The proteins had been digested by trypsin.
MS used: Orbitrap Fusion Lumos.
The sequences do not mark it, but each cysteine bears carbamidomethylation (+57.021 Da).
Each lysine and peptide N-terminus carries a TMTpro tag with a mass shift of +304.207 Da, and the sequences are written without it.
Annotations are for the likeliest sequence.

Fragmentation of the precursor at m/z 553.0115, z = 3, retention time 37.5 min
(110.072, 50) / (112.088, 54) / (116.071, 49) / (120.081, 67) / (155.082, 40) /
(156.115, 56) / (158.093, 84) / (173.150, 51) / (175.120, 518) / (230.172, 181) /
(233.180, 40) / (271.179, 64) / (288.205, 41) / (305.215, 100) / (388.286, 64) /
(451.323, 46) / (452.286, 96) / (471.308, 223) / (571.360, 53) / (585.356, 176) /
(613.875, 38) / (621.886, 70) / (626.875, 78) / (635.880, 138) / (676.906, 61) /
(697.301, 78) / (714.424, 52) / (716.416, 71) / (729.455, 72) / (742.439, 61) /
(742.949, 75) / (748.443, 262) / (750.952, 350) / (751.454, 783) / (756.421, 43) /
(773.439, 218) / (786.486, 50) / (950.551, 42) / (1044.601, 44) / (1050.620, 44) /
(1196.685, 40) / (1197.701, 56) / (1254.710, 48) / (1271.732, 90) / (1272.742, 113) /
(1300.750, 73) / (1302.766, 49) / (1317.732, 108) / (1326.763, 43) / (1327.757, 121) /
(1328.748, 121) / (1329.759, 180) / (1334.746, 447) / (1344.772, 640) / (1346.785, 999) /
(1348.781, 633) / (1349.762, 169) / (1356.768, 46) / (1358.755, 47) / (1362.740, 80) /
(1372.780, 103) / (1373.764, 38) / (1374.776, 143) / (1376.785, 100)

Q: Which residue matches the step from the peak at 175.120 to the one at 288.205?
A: Observed difference: 113.085. Matching residue: leucine or isoleucine (L/I). Residue mass: 113.084.

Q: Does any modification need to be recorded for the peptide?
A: Modifications to report: none.

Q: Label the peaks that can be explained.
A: 112.088 Imm-R-NH3, 120.081 Imm-F, 158.093 y1-NH3, 175.120 y1, 271.179 y2-NH3, 288.205 y2, 305.215 intact tag, 452.286 b1, 471.308 b3^2, 585.356 b5^2, 626.875 b6-H2O^2, 635.880 b6^2, 676.906 b7-NH3^2, 716.416 y6, 773.439 y7

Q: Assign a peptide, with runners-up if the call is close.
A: FKGPMTVLR (near certain)

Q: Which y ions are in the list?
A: y1, y2, y6 and y7.

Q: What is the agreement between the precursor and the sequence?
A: Since the calculated m/z is 553.0087, the error works out to +5.1 ppm.

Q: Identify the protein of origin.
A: Gamma-aminobutyric acid receptor subunit alpha-1 (Gabra1, P62812), residues 103 to 111.